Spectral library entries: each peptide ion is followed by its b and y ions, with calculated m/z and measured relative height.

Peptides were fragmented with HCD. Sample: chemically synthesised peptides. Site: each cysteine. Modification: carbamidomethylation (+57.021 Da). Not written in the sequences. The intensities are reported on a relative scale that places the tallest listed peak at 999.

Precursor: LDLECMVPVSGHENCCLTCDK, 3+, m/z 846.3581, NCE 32
147.113		100 = y1+
229.118		370 = b2+
262.140		90 = y2+
342.202		150 = b3+
422.170		170 = y3+
471.245		60 = b4+
523.218		180 = y4+
631.276		10 = b5+
636.302		50 = y5+
668.758		70 = y10++
697.268		40 = y11++
734.334		20 = b13++
740.784		240 = y12++
790.319		50 = y13++
796.333		70 = y6+
838.845		999 = y14++
861.384		20 = b7+
888.379		180 = y15++
953.899		50 = y16++
956.363		50 = y7+
1033.915		80 = y17++
1057.506		30 = b9+
1070.406		130 = y8+
1098.436		30 = y18++
1199.449		90 = y9+
1336.508		50 = y10+
1393.529		70 = y11+
1480.561		110 = y12+
1579.630		20 = y13+
1676.682		200 = y14+

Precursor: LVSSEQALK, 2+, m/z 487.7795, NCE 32
147.113		30 = y1+
213.160		190 = b2+
260.197		40 = y2+
300.192		10 = b3+
331.234		70 = y3+
459.293		50 = y4+
588.335		40 = y5+
675.367		80 = y6+
762.399		999 = y7+
861.468		120 = y8+

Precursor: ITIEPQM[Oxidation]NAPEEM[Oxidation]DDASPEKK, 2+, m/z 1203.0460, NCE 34
147.113		60 = y1+
215.139		589 = b2+
275.208		330 = y2+
328.223		60 = b3+
404.250		50 = y3+
457.266		200 = b4+
501.303		999 = y4+
588.335		330 = y5+
659.372		440 = y6+
682.377		20 = b6+
696.303		70 = y12++
731.822		30 = y13++
774.399		350 = y7+
829.412		30 = b7+
862.361		70 = y15++
889.426		120 = y8+
926.390		60 = y16++
974.917		440 = y17++
1014.492		80 = b9+
1036.462		100 = y9+
1165.504		120 = y10+
1294.547		50 = y11+
1391.599		809 = y12+
1462.637		170 = y13+
1576.680		100 = y14+
1723.715		70 = y15+
1948.826		60 = y17+

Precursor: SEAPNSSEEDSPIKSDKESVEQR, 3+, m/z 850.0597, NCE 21
217.082		428 = b2+
288.119		357 = b3+
303.178		178 = y2+
438.233		36 = y7++
539.262		36 = y9++
586.247		71 = b6+
618.321		71 = y5+
708.378		71 = y12++
751.894		321 = y13++
809.408		71 = y14++
873.929		107 = y15++
938.450		143 = y16++
981.966		214 = y17++
1025.482		143 = y18++
1046.391		71 = b10+
1082.504		143 = y19++
1123.501		71 = b21++
1131.030		999 = y20++
1166.549		321 = y21++

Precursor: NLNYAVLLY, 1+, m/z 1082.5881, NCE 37
182.081		20 = y1+
228.134		999 = b2+
295.165		40 = y2+
342.177		490 = b3+
505.241		290 = b4+
576.278		160 = b5+
675.346		80 = b6+
788.430		10 = b7+

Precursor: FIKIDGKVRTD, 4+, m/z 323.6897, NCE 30
134.045		70 = y1+
235.092		50 = y2+
309.682		50 = y5++
338.193		619 = y6++
382.228		30 = y10+++
391.194		320 = y3+
395.706		509 = y7++
452.248		330 = y8++
490.262		999 = y4+
516.296		739 = y9++
618.357		80 = y5+
675.378		569 = y6+
790.405		819 = y7+
903.489		270 = y8+

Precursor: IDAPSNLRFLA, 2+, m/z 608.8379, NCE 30
203.139		40 = y2+
229.118		939 = b2+
300.155		260 = b3+
350.207		20 = y3+
397.208		20 = b4+
434.238		20 = b8++
459.264		999 = y8++
494.782		300 = y9++
506.309		120 = y4+
507.772		20 = b9++
564.314		10 = b10++
619.393		80 = y5+
733.436		150 = y6+
820.468		350 = y7+
867.468		30 = b8+
917.520		929 = y8+
988.557		340 = y9+
1014.537		60 = b9+
1103.584		290 = y10+

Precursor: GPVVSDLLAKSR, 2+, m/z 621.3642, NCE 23
155.081		330 = b2+
175.119		100 = y1+
254.150		639 = b3+
262.151		180 = y2+
353.218		350 = b4+
390.246		150 = y3+
440.250		100 = b5+
445.259		60 = y8++
461.283		300 = y4+
494.793		579 = y9++
544.327		90 = y10++
555.277		140 = b6+
574.367		230 = y5+
592.854		120 = y11++
668.361		100 = b7+
687.451		220 = y6+
781.445		80 = b8+
802.478		270 = y7+
852.483		50 = b9+
889.510		999 = y8+
980.578		40 = b10+
988.579		480 = y9+
1067.609		20 = b11+
1087.647		130 = y10+

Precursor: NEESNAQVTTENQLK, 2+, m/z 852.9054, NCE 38
147.113		160 = y1+
244.093		999 = b2+
260.197		190 = y2+
373.135		440 = b3+
388.255		150 = y3+
460.167		80 = b4+
502.298		410 = y4+
631.341		220 = y5+
645.247		160 = b6+
732.389		320 = y6+
833.436		559 = y7+
932.505		290 = y8+
1060.563		120 = y9+
1131.600		120 = y10+
1245.643		50 = y11+
1332.675		70 = y12+

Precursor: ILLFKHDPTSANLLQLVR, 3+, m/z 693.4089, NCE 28
175.119		215 = y1+
227.175		685 = b2+
274.187		98 = y2+
314.711		20 = y5++
340.259		137 = b3+
387.271		176 = y3+
434.258		98 = b7++
515.330		568 = y4+
533.308		39 = b9++
576.824		98 = b10++
606.359		372 = y11++
612.343		255 = b11++
628.414		940 = y5+
669.364		431 = b12++
725.906		333 = b13++
732.402		176 = y13++
741.498		353 = y6+
782.448		137 = b14++
796.449		137 = y14++
846.478		78 = b15++
855.541		509 = y7+
867.509		372 = b7+
869.984		372 = y15++
903.020		20 = b16++
926.526		999 = y16++
952.554		59 = b17++
983.068		176 = y17++
1013.610		353 = y9+
1065.609		20 = b9+
1114.658		59 = y10+
1211.711		235 = y11+
1223.678		39 = b11+
1326.738		78 = y12+
1337.721		39 = b12+

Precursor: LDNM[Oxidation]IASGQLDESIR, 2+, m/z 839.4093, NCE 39
175.119		509 = y1+
229.118		330 = b2+
288.203		90 = y2+
343.161		859 = b3+
375.235		370 = y3+
490.197		420 = b4+
504.278		839 = y4+
603.281		20 = b5+
619.305		190 = y5+
732.389		150 = y6+
860.447		70 = y7+
917.469		390 = y8+
1004.501		699 = y9+
1075.538		999 = y10+
1188.622		310 = y11+